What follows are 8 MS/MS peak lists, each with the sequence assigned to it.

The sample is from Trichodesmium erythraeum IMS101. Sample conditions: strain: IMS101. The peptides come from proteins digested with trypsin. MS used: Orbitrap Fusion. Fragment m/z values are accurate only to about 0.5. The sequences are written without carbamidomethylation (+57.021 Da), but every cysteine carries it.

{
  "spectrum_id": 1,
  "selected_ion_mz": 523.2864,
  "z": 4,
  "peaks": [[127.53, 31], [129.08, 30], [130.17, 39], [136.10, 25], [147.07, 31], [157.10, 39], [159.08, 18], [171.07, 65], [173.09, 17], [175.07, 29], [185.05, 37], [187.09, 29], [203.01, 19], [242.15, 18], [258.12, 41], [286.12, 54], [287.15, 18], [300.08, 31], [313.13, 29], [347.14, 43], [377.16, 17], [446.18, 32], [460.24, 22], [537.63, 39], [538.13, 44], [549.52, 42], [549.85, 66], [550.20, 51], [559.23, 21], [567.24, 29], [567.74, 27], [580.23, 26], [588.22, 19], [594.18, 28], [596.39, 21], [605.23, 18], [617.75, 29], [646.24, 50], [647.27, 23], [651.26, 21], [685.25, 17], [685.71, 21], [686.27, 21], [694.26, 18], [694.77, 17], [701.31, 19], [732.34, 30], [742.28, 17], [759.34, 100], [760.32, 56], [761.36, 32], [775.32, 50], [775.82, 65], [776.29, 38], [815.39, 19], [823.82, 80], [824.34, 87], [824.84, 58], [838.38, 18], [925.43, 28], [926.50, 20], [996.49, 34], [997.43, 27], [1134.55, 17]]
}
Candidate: LGATTPSDITHASHQLISLK
Confidence: very strong
Chemical formula: C91H152N26O30
Error: -0.1 ppm
Intensity explained: 36%
Fragment annotation: 147.07 -> y1, 347.14 -> y3, 460.24 -> y4, 701.31 -> y6, 925.43 -> y8, 996.49 -> y9, 567.24 -> y10^2, 732.34 -> y13^2, 775.82 -> y14^2, 824.34 -> y15^2, 549.85 -> y15^3, 171.07 -> b2, 759.34 -> b15^2, 129.08 -> y1-18, 686.27 -> b14-18^2, 242.15 -> b3 or y2-18, 617.75 -> y11^2 or b13-18^2, 838.38 -> y7 or b9-18, 926.50 -> y8 isotope, 997.43 -> y9 isotope

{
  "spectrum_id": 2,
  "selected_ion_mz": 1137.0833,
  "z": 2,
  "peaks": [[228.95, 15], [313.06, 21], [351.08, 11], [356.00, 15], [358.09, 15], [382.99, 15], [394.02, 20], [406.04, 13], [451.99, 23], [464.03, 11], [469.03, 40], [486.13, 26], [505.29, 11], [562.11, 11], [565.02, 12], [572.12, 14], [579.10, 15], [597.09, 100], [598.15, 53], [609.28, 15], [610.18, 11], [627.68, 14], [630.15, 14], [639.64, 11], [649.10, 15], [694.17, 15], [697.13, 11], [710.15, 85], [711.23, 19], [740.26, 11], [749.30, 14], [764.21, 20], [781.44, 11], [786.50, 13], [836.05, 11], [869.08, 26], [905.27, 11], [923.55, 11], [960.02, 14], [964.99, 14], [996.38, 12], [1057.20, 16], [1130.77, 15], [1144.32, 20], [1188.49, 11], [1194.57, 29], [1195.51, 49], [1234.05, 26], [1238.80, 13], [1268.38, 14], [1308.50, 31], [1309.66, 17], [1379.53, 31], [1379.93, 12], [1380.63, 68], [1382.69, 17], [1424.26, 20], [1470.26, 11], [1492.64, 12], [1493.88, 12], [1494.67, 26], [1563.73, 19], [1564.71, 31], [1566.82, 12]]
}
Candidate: (pyro)-QGGENQIAIANPLFVEYSALR
Confidence: strong
Chemical formula: C102H157N27O32
Error: +1.4 ppm
Intensity explained: 35%
Fragment annotation: 609.28 -> y5, 1194.57 -> y10, 1308.50 -> y11, 1379.53 -> y12, 1492.64 -> y13, 1563.73 -> y14, 960.02 -> y17^2, 469.03 -> b5, 597.09 -> b6, 710.15 -> b7, 451.99 -> b5-17, 579.10 -> b6-18, 764.21 -> b8-17, 711.23 -> b7 isotope, 1309.66 -> y11 isotope

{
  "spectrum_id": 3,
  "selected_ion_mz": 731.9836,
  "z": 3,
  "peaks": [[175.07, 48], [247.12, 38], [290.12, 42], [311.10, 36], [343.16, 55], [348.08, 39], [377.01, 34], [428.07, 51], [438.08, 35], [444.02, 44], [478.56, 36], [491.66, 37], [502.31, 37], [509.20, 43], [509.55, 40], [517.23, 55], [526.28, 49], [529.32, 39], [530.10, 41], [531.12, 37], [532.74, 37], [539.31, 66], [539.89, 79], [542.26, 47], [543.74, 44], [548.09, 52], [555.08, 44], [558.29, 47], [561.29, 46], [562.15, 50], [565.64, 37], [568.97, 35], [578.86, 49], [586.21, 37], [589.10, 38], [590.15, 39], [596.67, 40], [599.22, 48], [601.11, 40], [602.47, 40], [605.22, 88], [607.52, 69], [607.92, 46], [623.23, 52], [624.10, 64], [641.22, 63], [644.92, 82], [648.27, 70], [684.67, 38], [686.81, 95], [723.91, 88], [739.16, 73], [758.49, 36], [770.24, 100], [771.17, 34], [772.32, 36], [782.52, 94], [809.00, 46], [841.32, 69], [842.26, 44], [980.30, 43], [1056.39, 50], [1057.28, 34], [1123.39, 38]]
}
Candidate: YTTIEEQDASSQAFCSSNR
Confidence: strong
Chemical formula: C89H136N26O37S
Error: +0.4 ppm
Intensity explained: 18%
Fragment annotation: 175.07 -> y1, 623.23 -> y5, 770.24 -> y6, 841.32 -> y7, 1056.39 -> y9, 607.92 -> y11^2, 980.30 -> b8, 526.28 -> b9^2, 771.17 -> y6 isotope, 842.26 -> y7 isotope, 1057.28 -> y9 isotope

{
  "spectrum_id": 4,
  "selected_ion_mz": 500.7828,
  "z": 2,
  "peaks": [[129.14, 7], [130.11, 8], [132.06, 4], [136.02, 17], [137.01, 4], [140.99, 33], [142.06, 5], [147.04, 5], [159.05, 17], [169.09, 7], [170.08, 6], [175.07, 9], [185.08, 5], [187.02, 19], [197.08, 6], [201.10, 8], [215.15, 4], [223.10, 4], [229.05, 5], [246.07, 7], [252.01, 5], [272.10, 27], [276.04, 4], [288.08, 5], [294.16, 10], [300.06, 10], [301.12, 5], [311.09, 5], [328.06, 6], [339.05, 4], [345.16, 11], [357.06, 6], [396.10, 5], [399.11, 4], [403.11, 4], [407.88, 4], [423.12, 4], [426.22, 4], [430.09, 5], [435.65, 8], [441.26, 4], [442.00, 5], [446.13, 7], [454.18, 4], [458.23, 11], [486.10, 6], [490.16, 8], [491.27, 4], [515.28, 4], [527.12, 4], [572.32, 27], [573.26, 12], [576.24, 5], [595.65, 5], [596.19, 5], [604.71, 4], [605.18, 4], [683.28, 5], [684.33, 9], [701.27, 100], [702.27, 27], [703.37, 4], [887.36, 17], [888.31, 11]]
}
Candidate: LWENIVAR
Confidence: very strong
Chemical formula: C46H73N13O12
Error: +0.9 ppm
Intensity explained: 51%
Fragment annotation: 175.07 -> y1, 246.07 -> y2, 345.16 -> y3, 458.23 -> y4, 572.32 -> y5, 701.27 -> y6, 887.36 -> y7, 300.06 -> b2, 229.05 -> y2-17, 441.26 -> y4-17, 683.28 -> y6-18, 684.33 -> y6-17, 272.10 -> a2, 159.05 -> Imm-W, 573.26 -> y5 isotope, 702.27 -> y6 isotope, 888.31 -> y7 isotope

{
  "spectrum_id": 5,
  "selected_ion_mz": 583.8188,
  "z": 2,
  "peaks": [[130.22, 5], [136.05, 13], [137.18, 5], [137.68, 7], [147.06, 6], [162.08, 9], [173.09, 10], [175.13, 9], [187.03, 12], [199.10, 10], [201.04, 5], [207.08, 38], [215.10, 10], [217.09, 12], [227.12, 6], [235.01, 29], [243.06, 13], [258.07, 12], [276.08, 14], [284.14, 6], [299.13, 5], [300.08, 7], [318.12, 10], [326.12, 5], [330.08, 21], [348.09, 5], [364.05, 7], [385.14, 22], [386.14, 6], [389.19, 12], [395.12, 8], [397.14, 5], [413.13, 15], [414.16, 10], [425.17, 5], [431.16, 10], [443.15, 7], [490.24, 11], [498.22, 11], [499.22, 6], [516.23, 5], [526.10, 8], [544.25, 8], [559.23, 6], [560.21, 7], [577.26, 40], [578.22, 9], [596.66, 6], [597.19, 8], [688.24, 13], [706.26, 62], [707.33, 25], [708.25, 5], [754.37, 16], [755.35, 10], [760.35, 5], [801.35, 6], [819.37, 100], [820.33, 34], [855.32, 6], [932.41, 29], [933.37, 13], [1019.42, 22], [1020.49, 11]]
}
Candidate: FSILESTLEK
Confidence: very strong
Chemical formula: C53H87N11O18
Error: -0.0 ppm
Intensity explained: 63%
Fragment annotation: 147.06 -> y1, 276.08 -> y2, 389.19 -> y3, 490.24 -> y4, 577.26 -> y5, 706.26 -> y6, 819.37 -> y7, 932.41 -> y8, 1019.42 -> y9, 235.01 -> b2, 348.09 -> b3, 1020.49 -> b9, 258.07 -> y2-18, 559.23 -> y5-18, 560.21 -> y5-17, 688.24 -> y6-18, 801.35 -> y7-18, 217.09 -> b2-18, 330.08 -> b3-18, 443.15 -> b4-18, 760.35 -> b7-18, 207.08 -> a2, 578.22 -> y5 isotope, 707.33 -> y6 isotope, 820.33 -> y7 isotope, 933.37 -> y8 isotope

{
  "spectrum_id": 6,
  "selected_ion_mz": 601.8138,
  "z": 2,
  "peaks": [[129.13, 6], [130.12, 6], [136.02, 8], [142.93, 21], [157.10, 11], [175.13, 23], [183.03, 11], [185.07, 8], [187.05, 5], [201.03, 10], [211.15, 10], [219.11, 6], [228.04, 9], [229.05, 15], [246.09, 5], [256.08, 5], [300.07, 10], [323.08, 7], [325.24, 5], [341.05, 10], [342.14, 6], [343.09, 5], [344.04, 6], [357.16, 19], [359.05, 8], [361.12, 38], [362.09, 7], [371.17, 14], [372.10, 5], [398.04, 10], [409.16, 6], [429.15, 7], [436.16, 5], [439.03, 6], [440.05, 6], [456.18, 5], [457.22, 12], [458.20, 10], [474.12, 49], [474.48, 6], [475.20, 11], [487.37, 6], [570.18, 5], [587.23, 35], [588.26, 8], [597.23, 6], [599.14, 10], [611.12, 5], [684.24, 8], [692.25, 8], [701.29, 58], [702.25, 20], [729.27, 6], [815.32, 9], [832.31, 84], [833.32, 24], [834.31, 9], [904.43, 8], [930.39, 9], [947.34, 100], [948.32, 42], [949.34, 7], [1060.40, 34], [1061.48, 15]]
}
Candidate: AALDMNLLGER
Confidence: very strong
Chemical formula: C50H87N15O17S
Error: +0.4 ppm
Intensity explained: 70%
Fragment annotation: 175.13 -> y1, 361.12 -> y3, 474.12 -> y4, 587.23 -> y5, 701.29 -> y6, 832.31 -> y7, 947.34 -> y8, 1060.40 -> y9, 142.93 -> b2, 256.08 -> b3, 371.17 -> b4, 729.27 -> b7, 344.04 -> y3-17, 456.18 -> y4-18, 457.22 -> y4-17, 570.18 -> y5-17, 684.24 -> y6-17, 815.32 -> y7-17, 930.39 -> y8-17, 599.14 -> b6-17, 228.04 -> a3, 362.09 -> y3 isotope, 372.10 -> b4 isotope, 588.26 -> y5 isotope, 702.25 -> y6 isotope, 833.32 -> y7 isotope, 948.32 -> y8 isotope, 1061.48 -> y9 isotope

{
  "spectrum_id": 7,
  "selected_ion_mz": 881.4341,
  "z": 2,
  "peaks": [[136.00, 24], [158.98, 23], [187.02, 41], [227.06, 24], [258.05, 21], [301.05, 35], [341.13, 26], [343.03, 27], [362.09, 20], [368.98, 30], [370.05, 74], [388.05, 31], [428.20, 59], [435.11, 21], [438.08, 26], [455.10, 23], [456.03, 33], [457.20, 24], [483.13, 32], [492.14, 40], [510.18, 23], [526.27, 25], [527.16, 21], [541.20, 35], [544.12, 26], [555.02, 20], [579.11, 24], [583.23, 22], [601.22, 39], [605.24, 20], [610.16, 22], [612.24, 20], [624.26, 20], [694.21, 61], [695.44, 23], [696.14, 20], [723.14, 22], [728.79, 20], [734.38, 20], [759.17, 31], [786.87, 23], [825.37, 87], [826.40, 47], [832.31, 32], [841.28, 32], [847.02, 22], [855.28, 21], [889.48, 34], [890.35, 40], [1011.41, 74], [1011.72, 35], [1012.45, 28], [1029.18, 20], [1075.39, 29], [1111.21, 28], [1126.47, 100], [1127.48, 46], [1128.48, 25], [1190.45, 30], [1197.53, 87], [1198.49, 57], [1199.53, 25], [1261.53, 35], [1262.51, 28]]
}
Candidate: DANSLADWGNLLGIM(ox)R
Confidence: very strong
Chemical formula: C75H120N22O25S
Error: +1.2 ppm
Intensity explained: 25%
Fragment annotation: 435.11 -> y3, 492.14 -> y4, 605.24 -> y5, 832.31 -> y7, 889.48 -> y8, 1075.39 -> y9, 1190.45 -> y10, 1261.53 -> y11, 187.02 -> b2, 301.05 -> b3, 388.05 -> b4, 370.05 -> b4-18, 483.13 -> b5-18, 855.28 -> b8-18, 544.12 -> a6, 1262.51 -> y11 isotope

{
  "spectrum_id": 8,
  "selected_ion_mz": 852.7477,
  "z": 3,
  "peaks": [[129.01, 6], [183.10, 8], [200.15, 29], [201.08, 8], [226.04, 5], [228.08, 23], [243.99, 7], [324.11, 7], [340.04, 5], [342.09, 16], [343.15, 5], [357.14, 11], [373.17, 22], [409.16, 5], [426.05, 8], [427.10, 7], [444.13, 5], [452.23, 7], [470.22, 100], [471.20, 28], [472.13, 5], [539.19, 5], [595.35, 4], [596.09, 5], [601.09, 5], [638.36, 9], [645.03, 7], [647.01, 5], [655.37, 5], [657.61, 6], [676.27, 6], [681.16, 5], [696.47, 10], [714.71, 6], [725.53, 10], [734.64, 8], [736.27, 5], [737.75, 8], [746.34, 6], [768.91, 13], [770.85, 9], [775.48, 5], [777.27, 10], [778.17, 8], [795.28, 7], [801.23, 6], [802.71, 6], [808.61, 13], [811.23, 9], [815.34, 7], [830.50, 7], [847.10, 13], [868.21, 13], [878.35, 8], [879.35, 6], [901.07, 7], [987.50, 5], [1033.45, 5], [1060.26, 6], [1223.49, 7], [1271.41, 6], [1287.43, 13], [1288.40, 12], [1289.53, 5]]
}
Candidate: NLESIDKPIYNHETGM(ox)IDPPEK
Confidence: strong
Chemical formula: C111H174N28O39S
Error: -0.0 ppm
Intensity explained: 43%
Fragment annotation: 373.17 -> y3, 470.22 -> y4, 830.50 -> y14^2, 228.08 -> b2, 357.14 -> b3, 444.13 -> b4, 696.47 -> b18^3, 452.23 -> y4-18, 340.04 -> b3-17, 539.19 -> b5-18, 200.15 -> a2, 777.27 -> b13^2 or y20^3, 847.10 -> precursor-18^3, 471.20 -> y4 isotope